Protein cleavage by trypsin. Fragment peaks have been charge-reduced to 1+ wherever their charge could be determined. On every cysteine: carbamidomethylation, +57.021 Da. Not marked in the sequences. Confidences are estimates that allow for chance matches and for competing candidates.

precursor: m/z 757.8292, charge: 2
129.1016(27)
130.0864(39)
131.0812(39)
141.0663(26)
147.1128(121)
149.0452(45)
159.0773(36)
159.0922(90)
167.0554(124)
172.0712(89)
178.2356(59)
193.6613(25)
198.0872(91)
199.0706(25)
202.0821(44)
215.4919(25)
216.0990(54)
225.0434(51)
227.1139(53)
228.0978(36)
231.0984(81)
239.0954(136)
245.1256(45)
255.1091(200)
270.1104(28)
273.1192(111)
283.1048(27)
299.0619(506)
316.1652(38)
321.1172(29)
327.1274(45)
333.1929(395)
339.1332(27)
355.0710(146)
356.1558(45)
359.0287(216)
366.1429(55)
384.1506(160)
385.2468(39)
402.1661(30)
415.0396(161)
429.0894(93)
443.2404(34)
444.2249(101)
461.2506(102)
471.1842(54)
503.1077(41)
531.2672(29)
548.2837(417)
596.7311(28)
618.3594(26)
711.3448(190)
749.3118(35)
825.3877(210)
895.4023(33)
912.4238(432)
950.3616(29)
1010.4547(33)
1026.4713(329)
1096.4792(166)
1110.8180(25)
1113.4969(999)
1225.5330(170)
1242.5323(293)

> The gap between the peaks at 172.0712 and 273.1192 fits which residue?
With a residue mass of 101.0477, threonine (T) matches the gap of 101.0480.

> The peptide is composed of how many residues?
It has 14 residues.

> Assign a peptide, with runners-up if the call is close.
GGGTESNSNYSQWK, probability 0.99

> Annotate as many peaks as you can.
129.1016 is y(1)-18, 130.0864 is y(1)-17, 131.0812 is GT-28 internal, 141.0663 is GT-18 internal, 147.1128 is y(1), 159.0773 is GT internal, 159.0922 is W immonium, 172.0712 is b(3), 198.0872 is SQ-18 internal, 202.0821 is SN internal, 216.0990 is SQ internal, 231.0984 is TE internal, 245.1256 is a(4), 255.1091 is b(4)-18, 273.1192 is b(4), 316.1652 is y(2)-17, 333.1929 is y(2), 384.1506 is b(5)-18, 402.1661 is b(5), 443.2404 is y(3)-18, 444.2249 is y(3)-17, 461.2506 is y(3), 471.1842 is b(6)-18, 548.2837 is y(4), 711.3448 is y(5), 749.3118 is precursor-17^2+, 825.3877 is y(6), 895.4023 is y(7)-17, 912.4238 is y(7), 1026.4713 is y(8), 1096.4792 is y(9)-17, 1113.4969 is y(9), 1242.5323 is y(10)

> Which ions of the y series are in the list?
y1, y2, y3, y4, y5, y6, y7, y8, y9 and y10.

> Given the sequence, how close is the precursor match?
Error in ppm: +0.3 (calculated m/z 757.8290).